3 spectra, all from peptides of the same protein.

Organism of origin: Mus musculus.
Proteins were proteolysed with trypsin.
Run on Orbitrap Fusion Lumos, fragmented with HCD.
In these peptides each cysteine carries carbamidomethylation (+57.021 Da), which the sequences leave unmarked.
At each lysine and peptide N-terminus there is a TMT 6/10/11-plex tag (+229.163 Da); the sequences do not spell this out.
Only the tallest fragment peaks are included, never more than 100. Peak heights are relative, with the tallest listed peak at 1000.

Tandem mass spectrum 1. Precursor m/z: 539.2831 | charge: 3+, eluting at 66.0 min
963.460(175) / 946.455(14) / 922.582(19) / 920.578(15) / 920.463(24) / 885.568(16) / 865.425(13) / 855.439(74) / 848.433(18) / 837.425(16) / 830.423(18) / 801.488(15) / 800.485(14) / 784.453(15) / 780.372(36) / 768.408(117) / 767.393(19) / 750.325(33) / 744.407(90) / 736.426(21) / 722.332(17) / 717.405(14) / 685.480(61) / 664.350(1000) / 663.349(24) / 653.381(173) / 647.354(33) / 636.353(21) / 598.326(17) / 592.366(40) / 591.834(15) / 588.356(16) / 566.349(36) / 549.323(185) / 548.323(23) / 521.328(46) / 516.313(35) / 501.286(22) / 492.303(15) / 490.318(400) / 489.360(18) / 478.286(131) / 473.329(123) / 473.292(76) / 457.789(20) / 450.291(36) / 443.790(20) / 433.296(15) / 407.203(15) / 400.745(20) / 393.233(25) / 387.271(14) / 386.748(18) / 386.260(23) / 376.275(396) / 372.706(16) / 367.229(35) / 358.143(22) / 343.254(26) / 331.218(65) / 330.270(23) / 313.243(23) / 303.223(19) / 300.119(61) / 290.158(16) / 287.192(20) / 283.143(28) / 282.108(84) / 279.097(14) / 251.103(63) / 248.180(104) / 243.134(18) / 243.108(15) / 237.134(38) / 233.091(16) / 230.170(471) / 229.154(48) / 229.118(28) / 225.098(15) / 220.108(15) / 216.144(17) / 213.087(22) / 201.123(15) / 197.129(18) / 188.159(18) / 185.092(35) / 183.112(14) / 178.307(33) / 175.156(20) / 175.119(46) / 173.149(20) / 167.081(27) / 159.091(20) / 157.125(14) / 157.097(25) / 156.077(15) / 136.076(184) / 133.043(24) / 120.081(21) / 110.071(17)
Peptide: TFADPSDYNK
ID confidence: high
Peak labels: 120.08 [imm. F]; 136.08 [imm. Y]; 157.10 [PS-CO internal]; 167.08 [PS-H2O internal]; 185.09 [PS internal]; 213.09 [DP internal]; 230.17 [whole tag]; 251.10 [DY-CO internal]; 279.10 [DY internal]; 282.11 [DPS-H2O internal]; 300.12 [DPS internal]; 303.22 [a1]; 331.22 [b1]; 376.28 [y1]; 450.29 [a2]; 473.29 [y2-NH3]; 478.29 [b2]; 490.32 [y2]; 521.33 [a3]; 549.32 [b3]; 636.35 [y3-NH3]; 653.38 [y3]; 664.35 [b4]; 768.41 [y4]; 830.42 [b6-H2O]; 837.43 [y5-H2O]; 848.43 [b6]; 855.44 [y5]; 963.46 [b7]

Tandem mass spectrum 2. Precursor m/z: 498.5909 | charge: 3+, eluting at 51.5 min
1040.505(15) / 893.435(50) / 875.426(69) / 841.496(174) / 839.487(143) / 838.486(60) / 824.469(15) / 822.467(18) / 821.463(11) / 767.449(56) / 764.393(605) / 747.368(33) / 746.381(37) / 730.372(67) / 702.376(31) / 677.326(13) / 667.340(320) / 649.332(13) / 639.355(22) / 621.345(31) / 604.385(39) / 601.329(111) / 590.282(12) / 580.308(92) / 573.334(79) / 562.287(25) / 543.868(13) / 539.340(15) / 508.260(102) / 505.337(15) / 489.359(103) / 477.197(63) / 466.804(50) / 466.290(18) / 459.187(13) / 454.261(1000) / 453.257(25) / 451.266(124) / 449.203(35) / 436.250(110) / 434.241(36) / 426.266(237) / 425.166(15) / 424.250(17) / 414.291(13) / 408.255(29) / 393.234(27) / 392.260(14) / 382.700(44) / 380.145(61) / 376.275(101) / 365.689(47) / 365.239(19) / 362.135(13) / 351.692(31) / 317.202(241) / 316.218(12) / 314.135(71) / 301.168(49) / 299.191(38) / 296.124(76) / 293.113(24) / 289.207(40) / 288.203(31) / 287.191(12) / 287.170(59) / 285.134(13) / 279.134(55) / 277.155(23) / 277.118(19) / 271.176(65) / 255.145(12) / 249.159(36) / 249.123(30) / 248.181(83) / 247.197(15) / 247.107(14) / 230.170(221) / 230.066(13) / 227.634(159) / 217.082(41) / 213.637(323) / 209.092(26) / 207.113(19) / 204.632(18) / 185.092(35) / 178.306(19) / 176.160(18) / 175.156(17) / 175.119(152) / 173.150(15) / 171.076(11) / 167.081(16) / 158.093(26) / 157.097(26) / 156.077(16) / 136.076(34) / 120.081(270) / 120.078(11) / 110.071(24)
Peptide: SHFEPSEYIR
ID confidence: high
Peak labels: 110.07 [imm. H]; 120.08 [imm. F]; 136.08 [imm. Y]; 157.10 [PS-CO internal]; 158.09 [y1-NH3]; 167.08 [PS-H2O internal]; 175.12 [y1]; 185.09 [PS internal]; 217.08 [SE internal]; 227.63 [b2 2+]; 230.17 [whole tag]; 249.12 [FE-CO internal]; 249.16 [YI-CO internal]; 271.18 [y2-NH3]; 277.12 [FE internal]; 277.16 [YI internal]; 285.13 [HF internal]; 288.20 [y2]; 289.21 [a1]; 293.11 [EY internal]; 296.12 [EPS-H2O internal]; 301.17 [b3 2+]; 314.14 [EPS internal]; 317.20 [b1]; 362.14 [SEY-H2O internal]; 365.69 [b4 2+]; 380.15 [SEY internal]; 382.70 [y6 2+]; 426.27 [a2]; 434.24 [y3-NH3]; 436.25 [b2-H2O]; 451.27 [y3]; 454.26 [b2]; 477.20 [PSEY internal]; 573.33 [a3]; 580.31 [y4]; 590.28 [PSEYI internal]; 601.33 [b3]; 649.33 [y5-H2O]; 667.34 [y5]; 702.38 [a4]; 730.37 [b4]; 746.38 [y6-H2O]; 747.37 [y6-NH3]; 764.39 [y6]; 875.43 [y7-H2O]; 893.44 [y7]; 1040.51 [y8]

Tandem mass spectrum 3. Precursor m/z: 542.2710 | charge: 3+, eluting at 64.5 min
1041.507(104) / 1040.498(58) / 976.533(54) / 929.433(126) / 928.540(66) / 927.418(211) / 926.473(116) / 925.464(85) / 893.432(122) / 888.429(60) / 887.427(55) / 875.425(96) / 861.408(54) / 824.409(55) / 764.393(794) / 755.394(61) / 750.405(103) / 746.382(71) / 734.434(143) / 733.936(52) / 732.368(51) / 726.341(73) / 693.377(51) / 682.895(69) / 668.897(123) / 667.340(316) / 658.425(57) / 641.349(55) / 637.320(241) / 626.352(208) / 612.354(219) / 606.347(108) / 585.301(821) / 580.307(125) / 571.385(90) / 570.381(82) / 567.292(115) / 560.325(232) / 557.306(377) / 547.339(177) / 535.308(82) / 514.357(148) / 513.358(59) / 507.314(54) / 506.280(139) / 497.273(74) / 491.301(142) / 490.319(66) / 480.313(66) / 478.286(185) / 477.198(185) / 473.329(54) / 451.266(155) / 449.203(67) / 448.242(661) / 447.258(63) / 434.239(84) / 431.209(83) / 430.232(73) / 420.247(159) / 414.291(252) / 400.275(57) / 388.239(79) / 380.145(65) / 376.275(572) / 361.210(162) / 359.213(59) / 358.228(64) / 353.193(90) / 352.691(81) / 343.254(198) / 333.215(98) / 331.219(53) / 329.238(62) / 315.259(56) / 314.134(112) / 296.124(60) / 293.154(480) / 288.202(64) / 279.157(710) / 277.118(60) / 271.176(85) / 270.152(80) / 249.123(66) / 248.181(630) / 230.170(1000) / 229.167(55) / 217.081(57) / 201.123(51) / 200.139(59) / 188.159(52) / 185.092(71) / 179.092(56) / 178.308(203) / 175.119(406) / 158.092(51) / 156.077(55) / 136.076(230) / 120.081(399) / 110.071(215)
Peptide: MSHFEPSEYIR
ID confidence: high
Peak labels: 110.07 [imm. H]; 120.08 [imm. F]; 136.08 [imm. Y]; 158.09 [y1-NH3]; 175.12 [y1]; 185.09 [PS internal]; 217.08 [SE internal]; 230.17 [whole tag]; 249.12 [FE-CO internal]; 271.18 [y2-NH3]; 277.12 [FE internal]; 288.20 [y2]; 293.15 [b3 2+]; 296.12 [EPS-H2O internal]; 314.13 [EPS internal]; 333.22 [a1]; 361.21 [b1]; 380.15 [SEY internal]; 420.25 [a2]; 430.23 [b2-H2O]; 431.21 [b5 2+]; 434.24 [y3-NH3]; 448.24 [b2]; 451.27 [y3]; 477.20 [PSEY internal]; 557.31 [a3]; 567.29 [b3-H2O]; 580.31 [y4]; 585.30 [b3]; 667.34 [y5]; 732.37 [b4]; 746.38 [y6-H2O]; 764.39 [y6]; 861.41 [b5]; 875.43 [y7-H2O]; 893.43 [y7]; 1040.50 [y8]

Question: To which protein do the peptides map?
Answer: Aconitate hydratase, mitochondrial (Aco2, Q99KI0).

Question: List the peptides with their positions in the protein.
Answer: MSHFEPSEYIR (34-44), SHFEPSEYIR (35-44), TFADPSDYNK (708-717).

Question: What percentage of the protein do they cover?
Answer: Covered residues: 21/780 (3%).